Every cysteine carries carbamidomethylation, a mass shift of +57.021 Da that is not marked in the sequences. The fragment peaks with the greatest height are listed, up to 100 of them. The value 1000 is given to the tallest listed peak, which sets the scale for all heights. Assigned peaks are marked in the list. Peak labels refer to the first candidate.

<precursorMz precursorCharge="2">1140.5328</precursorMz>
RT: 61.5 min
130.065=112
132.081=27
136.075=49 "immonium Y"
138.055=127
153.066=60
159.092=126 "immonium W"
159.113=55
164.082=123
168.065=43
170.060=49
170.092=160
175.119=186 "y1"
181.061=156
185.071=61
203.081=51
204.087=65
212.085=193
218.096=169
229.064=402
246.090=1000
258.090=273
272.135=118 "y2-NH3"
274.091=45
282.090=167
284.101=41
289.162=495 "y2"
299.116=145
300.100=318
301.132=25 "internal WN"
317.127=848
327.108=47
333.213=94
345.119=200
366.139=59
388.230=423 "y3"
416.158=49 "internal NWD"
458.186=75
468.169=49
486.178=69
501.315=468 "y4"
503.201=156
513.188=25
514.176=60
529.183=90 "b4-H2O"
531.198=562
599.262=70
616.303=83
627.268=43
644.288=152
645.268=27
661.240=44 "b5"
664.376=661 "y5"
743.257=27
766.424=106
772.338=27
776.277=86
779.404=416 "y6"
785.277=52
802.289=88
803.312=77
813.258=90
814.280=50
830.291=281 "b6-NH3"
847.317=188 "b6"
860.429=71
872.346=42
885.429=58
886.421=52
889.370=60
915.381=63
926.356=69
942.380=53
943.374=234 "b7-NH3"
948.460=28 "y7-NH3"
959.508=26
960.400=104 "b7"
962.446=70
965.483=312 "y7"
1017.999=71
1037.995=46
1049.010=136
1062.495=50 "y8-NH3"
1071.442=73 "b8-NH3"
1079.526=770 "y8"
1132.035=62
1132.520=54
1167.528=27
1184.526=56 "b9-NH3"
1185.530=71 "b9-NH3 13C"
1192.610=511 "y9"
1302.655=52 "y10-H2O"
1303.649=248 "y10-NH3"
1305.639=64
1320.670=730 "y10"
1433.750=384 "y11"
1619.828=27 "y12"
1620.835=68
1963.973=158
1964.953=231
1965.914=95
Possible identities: {"(+43.01)-N(+0.98)MAWNWIQLNWDYLVNR": 0.65, "(+43.01)-NMAWN(+0.98)WIQLNWDYLVNR": 0.35}
Too few site-determining ions to place the modification firmly.

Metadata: The biological material was derived from Homo sapiens. The proteins underwent trypsin digestion. Method used for fragmentation: HCD.